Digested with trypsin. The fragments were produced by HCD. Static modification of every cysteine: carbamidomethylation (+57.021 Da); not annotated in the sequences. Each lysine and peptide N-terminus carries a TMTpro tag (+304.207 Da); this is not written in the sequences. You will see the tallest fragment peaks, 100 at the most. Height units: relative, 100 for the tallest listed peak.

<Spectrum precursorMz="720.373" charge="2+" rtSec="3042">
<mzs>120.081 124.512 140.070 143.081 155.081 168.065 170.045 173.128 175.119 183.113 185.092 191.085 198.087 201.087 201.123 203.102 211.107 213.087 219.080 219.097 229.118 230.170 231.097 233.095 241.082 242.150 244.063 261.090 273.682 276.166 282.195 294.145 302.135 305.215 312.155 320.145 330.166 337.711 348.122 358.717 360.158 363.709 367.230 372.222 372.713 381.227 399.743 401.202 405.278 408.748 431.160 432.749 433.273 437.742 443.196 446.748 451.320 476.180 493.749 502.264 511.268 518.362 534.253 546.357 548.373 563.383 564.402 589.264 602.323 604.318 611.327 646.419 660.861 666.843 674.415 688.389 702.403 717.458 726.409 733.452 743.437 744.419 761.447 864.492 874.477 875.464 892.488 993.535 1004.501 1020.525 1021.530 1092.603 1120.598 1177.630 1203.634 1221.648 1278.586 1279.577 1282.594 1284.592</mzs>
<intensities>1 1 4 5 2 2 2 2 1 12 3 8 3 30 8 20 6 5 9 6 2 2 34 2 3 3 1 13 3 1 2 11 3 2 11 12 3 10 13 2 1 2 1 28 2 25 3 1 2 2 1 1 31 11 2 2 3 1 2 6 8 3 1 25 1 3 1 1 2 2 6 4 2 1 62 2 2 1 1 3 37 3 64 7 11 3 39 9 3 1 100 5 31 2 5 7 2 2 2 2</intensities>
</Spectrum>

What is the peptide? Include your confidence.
{"QLQSMEVTEA": 0.99}

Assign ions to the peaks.
mz,ion
173.128,int VT-CO
183.113,int VT-H2O
191.085,int SM-CO
201.087,y(2)-H2O
201.123,int VT
203.102,int TE-CO
211.107,int EV-H2O
213.087,int TE-H2O
219.080,int SM
219.097,y(2)
229.118,int EV
231.097,int TE
233.095,int ME-CO
242.150,int LQ
261.090,int ME
302.135,y(3)-H2O
305.215,cleaved tag
312.155,int EVT-H2O
320.145,y(3)
330.166,int EVT
348.122,int SME
360.158,int MEV
401.202,y(4)-H2O
405.278,a(1)
433.273,b(1)
476.180,int QSME
518.362,a(2)
546.357,b(2)
646.419,a(3)
674.415,b(3)
733.452,a(4)
743.437,b(4)-H2O
744.419,b(4)-NH3
761.447,b(4)
864.492,a(5)
874.477,b(5)-H2O
875.464,b(5)-NH3
892.488,b(5)
993.535,a(6)
1004.501,b(6)-NH3
1021.530,b(6)
1092.603,a(7)
1120.598,b(7)
1203.634,b(8)-H2O
1221.648,b(8)

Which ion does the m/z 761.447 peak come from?
mz=761.447; ion=b(4); description=the first 4 residues (QLQS), charge 1+

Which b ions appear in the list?
b1, b2, b3, b4, b5, b6, b7 and b8.

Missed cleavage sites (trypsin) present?
No, none.